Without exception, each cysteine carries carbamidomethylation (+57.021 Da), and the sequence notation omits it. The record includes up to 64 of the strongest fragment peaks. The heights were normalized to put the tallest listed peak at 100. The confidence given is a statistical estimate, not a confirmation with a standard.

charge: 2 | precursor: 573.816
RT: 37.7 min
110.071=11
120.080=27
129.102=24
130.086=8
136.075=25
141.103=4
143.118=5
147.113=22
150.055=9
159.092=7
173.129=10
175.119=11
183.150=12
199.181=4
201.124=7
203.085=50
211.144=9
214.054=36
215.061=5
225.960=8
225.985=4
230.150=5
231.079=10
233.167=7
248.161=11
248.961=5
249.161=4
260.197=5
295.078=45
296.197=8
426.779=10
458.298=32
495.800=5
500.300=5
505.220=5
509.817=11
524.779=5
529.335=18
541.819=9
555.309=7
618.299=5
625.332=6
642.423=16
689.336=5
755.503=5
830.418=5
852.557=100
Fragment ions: 129.102 (y1-H2O) | 130.086 (y1-NH3) | 147.113 (y1) | 183.150 (internal PL-CO) | 211.144 (internal PL) | 230.150 (y2-H2O) | 231.079 (b2-CH4SO) | 248.161 (y2) | 295.078 (b2) | 426.779 (y8^2) | 458.298 (y4) | 500.300 (y9^2) | 505.220 (b4) | 529.335 (y5) | 541.819 (parent-CH4SO^2) | 618.299 (b5) | 642.423 (y6) | 689.336 (b6) | 755.503 (y7) | 852.557 (y8)
Top hit: M(ox)M(ox)PLLAPLTK
Conf.: 0.99
PTMs: oxidation on M1 and oxidation on M2 | Calculated monoisotopic mass: 1145.6188 Da | Cleavages seen: 8 of 9 | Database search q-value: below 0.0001 | Protein: NADH-ubiquinone oxidoreductase chain 4 (ND4, C7S7B5) | Location: 247-256 | Order not shown by the fragments: P7-L8

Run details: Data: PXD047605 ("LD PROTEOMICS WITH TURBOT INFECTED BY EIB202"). This one is from Scophthalmus maximus. The sample: material: liver lipid droplets; time: 48 hours post-injection; treatment: PBS injection (control). Cleaved with trypsin. Precursors were fragmented using HCD; instrument: Q Exactive HF.